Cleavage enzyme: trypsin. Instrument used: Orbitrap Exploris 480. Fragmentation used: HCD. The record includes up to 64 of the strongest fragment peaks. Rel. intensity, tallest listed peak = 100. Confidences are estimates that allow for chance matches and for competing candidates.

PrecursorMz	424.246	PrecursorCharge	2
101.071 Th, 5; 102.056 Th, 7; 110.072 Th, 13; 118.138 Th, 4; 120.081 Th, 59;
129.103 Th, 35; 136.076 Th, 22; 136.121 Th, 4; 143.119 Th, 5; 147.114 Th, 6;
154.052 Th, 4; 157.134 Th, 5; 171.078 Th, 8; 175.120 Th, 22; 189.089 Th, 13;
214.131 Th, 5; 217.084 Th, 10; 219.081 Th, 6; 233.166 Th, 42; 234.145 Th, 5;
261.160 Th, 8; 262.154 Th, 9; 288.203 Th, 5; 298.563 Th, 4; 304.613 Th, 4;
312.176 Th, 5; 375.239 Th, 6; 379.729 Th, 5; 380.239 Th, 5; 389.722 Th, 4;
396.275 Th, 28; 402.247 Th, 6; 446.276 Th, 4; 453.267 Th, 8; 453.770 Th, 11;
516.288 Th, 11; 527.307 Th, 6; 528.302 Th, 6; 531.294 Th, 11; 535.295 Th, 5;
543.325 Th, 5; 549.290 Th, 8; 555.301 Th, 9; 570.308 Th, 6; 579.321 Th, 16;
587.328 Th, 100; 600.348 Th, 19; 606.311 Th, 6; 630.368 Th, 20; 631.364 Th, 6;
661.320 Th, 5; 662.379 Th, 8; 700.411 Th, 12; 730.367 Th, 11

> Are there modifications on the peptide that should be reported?
No.

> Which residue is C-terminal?
Arginine, symbol R.

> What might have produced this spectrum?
{"FIANLNR": "98%"}

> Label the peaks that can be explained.
120.08 imm(F)
175.12 y1
233.17 a2
261.16 b2
402.25 y3
516.29 y4
587.33 y5
700.41 y6

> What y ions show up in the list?
y1, y3, y4, y5 and y6.

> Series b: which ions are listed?
b2.

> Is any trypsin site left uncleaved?
None were missed.

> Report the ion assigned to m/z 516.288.
It is y4 at m/z 516.288: the last 4 residues (NLNR), charge 1+.